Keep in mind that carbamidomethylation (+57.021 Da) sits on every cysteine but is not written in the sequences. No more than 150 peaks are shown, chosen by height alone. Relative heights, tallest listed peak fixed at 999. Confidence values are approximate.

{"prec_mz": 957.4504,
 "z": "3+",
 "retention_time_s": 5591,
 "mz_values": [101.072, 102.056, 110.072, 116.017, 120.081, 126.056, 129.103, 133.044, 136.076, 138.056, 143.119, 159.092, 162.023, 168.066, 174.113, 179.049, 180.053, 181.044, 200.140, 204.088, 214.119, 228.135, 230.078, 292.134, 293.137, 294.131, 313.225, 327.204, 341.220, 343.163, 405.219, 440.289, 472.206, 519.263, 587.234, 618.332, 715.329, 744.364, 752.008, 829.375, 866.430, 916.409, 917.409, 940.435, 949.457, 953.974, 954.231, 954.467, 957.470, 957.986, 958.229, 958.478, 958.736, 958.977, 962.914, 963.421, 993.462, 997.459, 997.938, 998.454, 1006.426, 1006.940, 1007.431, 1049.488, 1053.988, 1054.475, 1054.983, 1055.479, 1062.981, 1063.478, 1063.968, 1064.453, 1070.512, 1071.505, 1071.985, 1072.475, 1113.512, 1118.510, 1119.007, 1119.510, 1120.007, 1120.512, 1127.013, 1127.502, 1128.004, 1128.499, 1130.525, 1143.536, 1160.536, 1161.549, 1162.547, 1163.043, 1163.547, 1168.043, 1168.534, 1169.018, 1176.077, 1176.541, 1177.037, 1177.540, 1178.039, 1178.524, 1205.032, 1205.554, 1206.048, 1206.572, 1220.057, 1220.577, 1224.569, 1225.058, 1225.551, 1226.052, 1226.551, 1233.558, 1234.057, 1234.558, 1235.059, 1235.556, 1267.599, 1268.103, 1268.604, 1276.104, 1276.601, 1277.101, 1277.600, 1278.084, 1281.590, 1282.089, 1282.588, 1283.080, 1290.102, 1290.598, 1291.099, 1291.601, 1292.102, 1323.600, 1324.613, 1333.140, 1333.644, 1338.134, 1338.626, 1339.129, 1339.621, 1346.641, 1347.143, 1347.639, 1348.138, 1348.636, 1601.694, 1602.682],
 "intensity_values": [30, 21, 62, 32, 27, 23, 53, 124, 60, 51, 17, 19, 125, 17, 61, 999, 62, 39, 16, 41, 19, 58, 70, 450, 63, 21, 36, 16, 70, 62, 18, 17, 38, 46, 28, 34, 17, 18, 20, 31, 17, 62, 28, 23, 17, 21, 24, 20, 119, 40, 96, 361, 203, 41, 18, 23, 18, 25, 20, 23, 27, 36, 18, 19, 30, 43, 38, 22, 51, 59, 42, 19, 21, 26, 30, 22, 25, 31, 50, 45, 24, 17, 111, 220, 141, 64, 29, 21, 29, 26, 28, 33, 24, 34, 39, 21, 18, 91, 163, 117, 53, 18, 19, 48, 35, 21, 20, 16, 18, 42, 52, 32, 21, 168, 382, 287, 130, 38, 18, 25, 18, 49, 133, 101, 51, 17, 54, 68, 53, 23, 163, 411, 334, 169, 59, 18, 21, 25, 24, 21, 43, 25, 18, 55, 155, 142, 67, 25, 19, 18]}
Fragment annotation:
179.049  y1 +C
292.134  y2 +I
405.219  y3 +L
519.263  y5 +GG
618.332  y6 +V
230.078  b2 +ND
343.163  b3 +L
472.206  b4 +E
587.234  b5 +D
715.329  b6 +K
829.375  b7 +N
916.409  b8 +S
1160.536  b10 +PF
1323.600  b11 +Y
1601.694  b13 +YD
962.914  b15(2+) +WH
1006.426  b16(2+) +S
1062.981  b17(2+) +L
1127.013  b18(2+) +Q
1176.541  b19(2+) +V
1233.558  b21(2+) +GG
1290.102  b22(2+) +L
1346.641  b23(2+) +I
1225.058  b21-17(2+)
1281.590  b22-17(2+)
1338.134  b23-17(2+)
200.140  QV-28 internal
214.119  VGG internal
228.135  QV internal
327.204  VGGL internal
341.220  LQV internal
101.072  imm Q
102.056  imm E
110.072  imm H
120.081  imm F
133.044  imm C(cam)
136.076  imm Y
159.092  imm W
180.053  y1 M+1
293.137  y2 M+1
917.409  b8 M+1
963.421  b15(2+) M+1
1063.478  b17(2+) M+1
1161.549  b10 M+1
1162.547  b10 M+2
1163.547  b10 M+3
1177.037  b19(2+) M+1
1177.540  b19(2+) M+2
1178.039  b19(2+) M+3
1225.551  b21-17(2+) M+1
1226.052  b21-17(2+) M+2
1226.551  b21-17(2+) M+3
1234.057  b21(2+) M+1
1234.558  b21(2+) M+2
1235.059  b21(2+) M+3
1282.089  b22-17(2+) M+1
1282.588  b22-17(2+) M+2
1283.080  b22-17(2+) M+3
1290.598  b22(2+) M+1
1291.099  b22(2+) M+2
1291.601  b22(2+) M+3
1324.613  b11 M+1
1338.626  b23-17(2+) M+1
1339.129  b23-17(2+) M+2
1339.621  b23-17(2+) M+3
1347.143  b23(2+) M+1
1347.639  b23(2+) M+2
1348.138  b23(2+) M+3
Putative peptide: NDLEDKNSPFYYDWHSLQVGGLIC
Conf.: 90%
Elemental formula: C129H184N32O41S; Share of listed intensity explained: 64%; Protein: FXYD domain-containing ion transport regulator 3 (FXYD3, Q14802); Protein positions: 21-44; Observed mass: 2869.329 Da; Residues whose order the peaks leave open: N1-D2, P9-F10, Y12-D13, W14-H15

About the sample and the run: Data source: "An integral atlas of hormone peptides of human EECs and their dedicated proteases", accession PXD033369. The sample originates from Homo sapiens. Sample preparation did not include digestion with a protease. Acquisition instrument: Orbitrap Exploris 480.